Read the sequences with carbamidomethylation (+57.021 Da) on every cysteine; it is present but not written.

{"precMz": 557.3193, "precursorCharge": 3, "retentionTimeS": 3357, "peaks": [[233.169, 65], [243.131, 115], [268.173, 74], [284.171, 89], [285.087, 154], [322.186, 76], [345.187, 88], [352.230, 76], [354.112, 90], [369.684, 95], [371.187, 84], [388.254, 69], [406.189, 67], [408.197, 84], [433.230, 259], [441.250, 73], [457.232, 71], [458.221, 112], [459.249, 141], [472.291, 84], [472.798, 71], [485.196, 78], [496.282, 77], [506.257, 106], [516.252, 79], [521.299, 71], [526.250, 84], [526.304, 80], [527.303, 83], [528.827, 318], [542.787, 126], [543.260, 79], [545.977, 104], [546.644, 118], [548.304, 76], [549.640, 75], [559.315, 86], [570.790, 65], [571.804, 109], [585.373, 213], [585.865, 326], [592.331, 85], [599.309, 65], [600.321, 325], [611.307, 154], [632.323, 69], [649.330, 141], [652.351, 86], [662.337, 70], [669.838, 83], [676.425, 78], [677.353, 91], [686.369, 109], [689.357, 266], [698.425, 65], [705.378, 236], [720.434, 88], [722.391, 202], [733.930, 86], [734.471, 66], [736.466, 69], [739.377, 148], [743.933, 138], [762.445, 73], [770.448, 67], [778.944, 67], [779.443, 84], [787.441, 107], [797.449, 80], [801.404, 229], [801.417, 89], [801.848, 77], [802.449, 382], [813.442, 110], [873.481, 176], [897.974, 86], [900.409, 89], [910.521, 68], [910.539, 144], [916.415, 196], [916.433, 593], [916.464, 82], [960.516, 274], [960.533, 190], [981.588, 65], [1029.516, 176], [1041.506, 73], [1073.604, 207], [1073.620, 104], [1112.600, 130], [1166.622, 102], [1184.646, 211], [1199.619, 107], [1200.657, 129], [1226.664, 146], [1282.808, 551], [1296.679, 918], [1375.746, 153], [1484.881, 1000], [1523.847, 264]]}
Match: LLLEQISALYELHK, 0.90
PTMs: none | Precursor mass error: -5.4 ppm | Observed mass: 1668.936 Da | Residues whose order the peaks leave open: L3-Q5, E11-L12
Fragment annotation:
- y2 +HK, 284.171
- y4 +EL, 526.304
- y5 +Y, 689.357
- y5++, 345.187
- y6 +L, 802.449
- y7 +A, 873.481
- y8 +S, 960.516
- y9 +I, 1073.604
- y12++ +LEQ, 722.391
- y13++ +L, 778.944
- b9, 981.588
- b13, 1523.847
- y10-NH3, 1184.646
- y10-H2O++, 592.331
- y13++ isotope, 779.443
Another precursor seems to contribute: FLLPGIIDDQVHFR, 3+, precursor 557.31. Ions: y2 322.186, y3 459.249, y5 686.369, y6 801.404, y7 916.433, y8 1029.516, b10 1112.600, y10 1199.619

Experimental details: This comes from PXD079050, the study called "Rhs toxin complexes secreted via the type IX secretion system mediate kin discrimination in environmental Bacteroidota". The sample comes from Chryseobacterium nematophagum. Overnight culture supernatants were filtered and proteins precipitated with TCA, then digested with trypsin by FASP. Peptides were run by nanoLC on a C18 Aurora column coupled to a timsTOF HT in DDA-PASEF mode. The sample: material: culture supernatant (secreted proteins); time: overnight culture; extract: TCA precipitation. Digestion was done with trypsin. Instrument used: timsTOF HT.